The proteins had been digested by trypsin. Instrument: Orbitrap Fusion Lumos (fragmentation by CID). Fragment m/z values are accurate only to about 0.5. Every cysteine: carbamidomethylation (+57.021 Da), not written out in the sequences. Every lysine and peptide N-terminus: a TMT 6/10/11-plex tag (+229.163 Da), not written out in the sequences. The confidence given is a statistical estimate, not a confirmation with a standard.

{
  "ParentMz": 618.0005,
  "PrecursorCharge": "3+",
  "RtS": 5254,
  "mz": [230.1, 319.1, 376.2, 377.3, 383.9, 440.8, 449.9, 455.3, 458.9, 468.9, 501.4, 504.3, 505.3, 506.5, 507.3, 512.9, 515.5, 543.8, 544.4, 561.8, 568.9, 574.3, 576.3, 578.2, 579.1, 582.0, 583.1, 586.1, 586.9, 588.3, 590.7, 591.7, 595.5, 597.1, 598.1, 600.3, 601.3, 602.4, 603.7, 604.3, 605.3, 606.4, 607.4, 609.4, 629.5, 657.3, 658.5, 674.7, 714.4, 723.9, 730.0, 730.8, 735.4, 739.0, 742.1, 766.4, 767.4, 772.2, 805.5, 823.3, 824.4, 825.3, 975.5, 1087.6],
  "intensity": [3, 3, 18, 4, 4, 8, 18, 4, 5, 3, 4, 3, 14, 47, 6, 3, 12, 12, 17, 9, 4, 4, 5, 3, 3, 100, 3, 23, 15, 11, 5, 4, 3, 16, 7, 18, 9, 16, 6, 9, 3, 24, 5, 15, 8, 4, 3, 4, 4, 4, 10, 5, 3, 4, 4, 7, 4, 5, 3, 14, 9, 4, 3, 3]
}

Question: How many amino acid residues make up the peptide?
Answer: 13 amino acid residues.

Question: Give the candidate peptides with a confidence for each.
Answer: DVAAQTTLGCTEK [99%]

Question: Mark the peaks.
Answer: 376.2 = y1, 505.3 = y2, 606.4 = y3, 766.4 = y4, 823.3 = y5, 468.9 = y6 2+, 714.4 = b5, 458.9 = b7 2+, 515.5 = b8 2+, 543.8 = b9 2+, 739.0 = b12 2+, 588.3 = y3-H2O, 805.5 = y5-H2O, 449.9 = b7-H2O 2+, 506.5 = b8-H2O 2+, 730.0 = b12-H2O 2+, 377.3 = y1 isotope, 607.4 = y3 isotope, 824.4 = y5 isotope